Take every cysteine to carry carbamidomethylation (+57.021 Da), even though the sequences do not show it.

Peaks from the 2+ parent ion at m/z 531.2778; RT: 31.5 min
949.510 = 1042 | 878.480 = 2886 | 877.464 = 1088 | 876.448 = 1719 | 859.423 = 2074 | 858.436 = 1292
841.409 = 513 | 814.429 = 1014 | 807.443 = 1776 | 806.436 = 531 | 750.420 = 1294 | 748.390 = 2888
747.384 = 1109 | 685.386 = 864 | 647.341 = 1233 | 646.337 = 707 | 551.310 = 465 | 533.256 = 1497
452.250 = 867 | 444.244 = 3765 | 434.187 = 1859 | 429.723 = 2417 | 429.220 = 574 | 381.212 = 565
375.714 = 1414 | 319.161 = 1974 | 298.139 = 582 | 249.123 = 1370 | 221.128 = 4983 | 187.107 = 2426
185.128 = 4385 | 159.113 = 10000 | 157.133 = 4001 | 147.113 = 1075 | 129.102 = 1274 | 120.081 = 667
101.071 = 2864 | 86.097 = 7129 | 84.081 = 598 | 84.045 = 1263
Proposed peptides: {"SVQTLVDGDK": 0.99}
Matched intensity: 44%
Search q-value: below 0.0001
Protein match: Triosephosphate isomerase (tpiA, A0A9R0U818)
Residues: 52-61
Residues the ladder does not order: S1-V2, G8-D9
Marked peaks: imm(Q-17) = 84.045 | imm(K-17) = 84.081 | imm(L/I) = 86.097 | imm(Q) = 101.071 | y1-18 = 129.102 | y1 = 147.113 | a2 = 159.113 | b2 = 187.107 | b3-17 = 298.139 | y3 = 319.161 | y8-18^2 = 429.220 | y4 = 434.187 | y5 = 533.256 | y6 = 646.337 | y7 = 747.384

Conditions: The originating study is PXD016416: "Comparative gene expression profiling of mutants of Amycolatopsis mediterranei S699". The biological material was derived from Amycolatopsis mediterranei S699. Conditions of this sample: material: cells. Protease for the digest: trypsin. Instrument: Q Exactive.